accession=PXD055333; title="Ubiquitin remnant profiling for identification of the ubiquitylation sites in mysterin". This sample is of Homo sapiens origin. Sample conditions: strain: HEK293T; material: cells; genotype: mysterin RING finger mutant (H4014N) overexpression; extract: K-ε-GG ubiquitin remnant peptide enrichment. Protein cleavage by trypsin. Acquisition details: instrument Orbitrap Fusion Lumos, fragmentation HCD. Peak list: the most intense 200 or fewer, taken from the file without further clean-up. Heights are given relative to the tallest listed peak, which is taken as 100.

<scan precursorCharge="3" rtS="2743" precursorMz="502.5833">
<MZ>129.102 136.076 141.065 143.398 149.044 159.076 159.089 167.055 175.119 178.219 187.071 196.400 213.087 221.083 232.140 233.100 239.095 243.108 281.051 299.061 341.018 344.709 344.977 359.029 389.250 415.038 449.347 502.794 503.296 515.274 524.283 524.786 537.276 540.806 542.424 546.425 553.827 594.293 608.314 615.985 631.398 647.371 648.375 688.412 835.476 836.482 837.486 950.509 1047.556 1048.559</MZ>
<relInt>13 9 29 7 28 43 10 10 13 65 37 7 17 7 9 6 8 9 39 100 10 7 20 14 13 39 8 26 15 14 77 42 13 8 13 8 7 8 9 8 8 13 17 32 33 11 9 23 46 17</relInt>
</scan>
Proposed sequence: GEASNPDFGK[+114.0429]TIR
Assignment confidence: 99%
Close rivals: none close
Formula: C63H100N20O23 | Calculated monoisotopic mass: 1504.7270 Da | Precursor error: +0.7 ppm | Bond coverage: 8 of 12 | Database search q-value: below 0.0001 | Source protein: Solute carrier organic anion transporter family member 4A1 (SLCO4A1, Q96BD0) | Residues: 358-370 | Protein's organism: Homo sapiens | Order not shown by the fragments: G1-E2, A3-N5, T11-I12
Identified fragments: 175.119 = y1 +R; 389.250 = y3 +TI; 631.398 = y4 +K[+114.0429]; 688.412 = y5 +G; 344.709 = y5^2+; 835.476 = y6 +F; 950.509 = y7 +D; 1047.556 = y8 +P; 524.283 = y8^2+; 187.071 = b2 +GE; 515.274 = y8-18^2+; 159.076 = a2; 524.786 = y8^2+ iso1; 836.482 = y6 iso1; 837.486 = y6 iso2; 1048.559 = y8 iso1